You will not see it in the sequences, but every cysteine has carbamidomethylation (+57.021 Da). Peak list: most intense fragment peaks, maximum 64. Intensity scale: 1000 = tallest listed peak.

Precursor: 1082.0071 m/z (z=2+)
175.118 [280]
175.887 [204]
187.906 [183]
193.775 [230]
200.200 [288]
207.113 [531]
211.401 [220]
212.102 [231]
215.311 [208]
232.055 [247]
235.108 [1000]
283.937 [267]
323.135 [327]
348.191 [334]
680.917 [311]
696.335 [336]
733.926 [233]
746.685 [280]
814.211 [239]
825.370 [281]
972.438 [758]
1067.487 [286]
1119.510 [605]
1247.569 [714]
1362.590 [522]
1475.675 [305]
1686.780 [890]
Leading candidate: YAIEPNLDQFFESGTFER (very strong)
Formula: C99H139N23O32 | Precursor mass error: +1.8 ppm | Backbone bonds with an ion: 11 of 17 | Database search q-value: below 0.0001 | Neutral mass: 2162.000 Da
Ion assignments:
  235.108 b2
  1686.780 y14
  972.438 y8
  1247.569 y10
  1119.510 y9
  207.113 a2
  1362.590 y11
  696.335 y6
  348.191 b3
  1475.675 y12
  825.370 y7
  175.118 y1
  212.102 int PN

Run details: The sample was prepared from Flavobacterium johnsoniae UW101. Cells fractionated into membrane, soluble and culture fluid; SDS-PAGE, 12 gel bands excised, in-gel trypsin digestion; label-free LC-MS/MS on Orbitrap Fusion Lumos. Conditions of this sample: strain: UW101; extract: SDS-PAGE gel bands, trypsin digest. Digested with trypsin. The experiment used Orbitrap Fusion Lumos as its mass spectrometer.